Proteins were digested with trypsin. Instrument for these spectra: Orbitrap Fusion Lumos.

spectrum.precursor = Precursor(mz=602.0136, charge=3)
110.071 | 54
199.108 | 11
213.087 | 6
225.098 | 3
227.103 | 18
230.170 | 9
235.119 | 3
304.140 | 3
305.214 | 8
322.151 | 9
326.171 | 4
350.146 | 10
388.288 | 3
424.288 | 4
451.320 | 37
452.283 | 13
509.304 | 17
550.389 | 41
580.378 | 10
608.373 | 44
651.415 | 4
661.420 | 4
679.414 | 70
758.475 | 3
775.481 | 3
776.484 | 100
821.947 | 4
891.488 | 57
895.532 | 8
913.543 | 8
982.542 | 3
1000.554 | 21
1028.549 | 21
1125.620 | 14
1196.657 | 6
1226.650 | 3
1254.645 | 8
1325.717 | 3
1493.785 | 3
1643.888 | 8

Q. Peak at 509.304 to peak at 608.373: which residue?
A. The peaks are 99.069 apart, matching valine (V) with residue mass 99.068.

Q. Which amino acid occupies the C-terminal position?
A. K, lysine.

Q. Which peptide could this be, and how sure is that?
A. [+304.2071]-FGVAPDHPEVK[+304.2071]
Probability: 0.99
Alternative assignments: n/a

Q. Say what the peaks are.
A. 451.320: y1, 550.389: y2, 776.484: y4, 913.543: y5, 1196.657: y8, 452.283: b1, 509.304: b2, 608.373: b3, 679.414: b4, 891.488: b6, 1028.549: b7, 1254.645: b9, 661.420: y3-H2O, 758.475: y4-H2O, 895.532: y5-H2O, 424.288: a1, 580.378: a3, 651.415: a4, 1000.554: a7, 1226.650: a9, 199.108: int PE-CO, 213.087: int PD, 227.103: int PE, 235.119: int HP, 326.171: int PEV, 350.146: int PDH, 110.071: H immonium, 305.214: tag ion

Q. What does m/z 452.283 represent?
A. The ion b1 gives the peak at m/z 452.283; it corresponds to the first residue (F), charge 1+.

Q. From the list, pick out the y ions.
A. y1, y2, y4, y5 and y8.

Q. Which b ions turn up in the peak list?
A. b1, b2, b3, b4, b6, b7 and b9.

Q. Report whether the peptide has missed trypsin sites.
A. Zero missed sites.